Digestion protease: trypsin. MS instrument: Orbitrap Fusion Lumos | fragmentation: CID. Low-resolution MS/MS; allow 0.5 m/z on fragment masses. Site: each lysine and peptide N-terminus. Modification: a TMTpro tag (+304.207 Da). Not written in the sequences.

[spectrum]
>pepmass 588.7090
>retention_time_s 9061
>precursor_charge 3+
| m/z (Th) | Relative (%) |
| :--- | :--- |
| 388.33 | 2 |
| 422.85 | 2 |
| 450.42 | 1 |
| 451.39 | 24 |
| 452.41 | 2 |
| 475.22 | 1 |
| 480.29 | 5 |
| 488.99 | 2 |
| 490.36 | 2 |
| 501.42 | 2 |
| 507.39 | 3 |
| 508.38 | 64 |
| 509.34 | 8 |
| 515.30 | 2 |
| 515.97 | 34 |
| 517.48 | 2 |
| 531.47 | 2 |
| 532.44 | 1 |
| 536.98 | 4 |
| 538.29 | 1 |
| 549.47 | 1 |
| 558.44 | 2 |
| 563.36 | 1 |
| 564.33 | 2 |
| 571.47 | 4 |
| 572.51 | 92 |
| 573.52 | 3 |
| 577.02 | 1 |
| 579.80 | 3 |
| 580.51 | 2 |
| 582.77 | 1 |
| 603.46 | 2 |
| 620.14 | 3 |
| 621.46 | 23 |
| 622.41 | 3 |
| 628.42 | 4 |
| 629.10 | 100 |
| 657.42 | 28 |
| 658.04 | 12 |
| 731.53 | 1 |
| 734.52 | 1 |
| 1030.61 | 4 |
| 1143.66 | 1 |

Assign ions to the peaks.
451.39  y1 +K
508.38  y2 +G
621.46  y3 +I
480.29  b6++
1030.61  b7 +A
515.97  b7++
572.51  b8++ +I
629.10  b9++ +I
657.42  b10++ +G
490.36  y2-H2O
620.14  b9-H2O++
452.41  y1 isotope
509.34  y2 isotope
622.41  y3 isotope

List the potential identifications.
LLAELDAIIGK (confidence 0.99)

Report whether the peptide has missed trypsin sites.
Count: 0.

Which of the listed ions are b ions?
b6, b7, b8, b9 and b10.

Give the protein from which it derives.
MORC family CW-type zinc finger protein 3 (MORC3, Q14149), residues 181 to 191.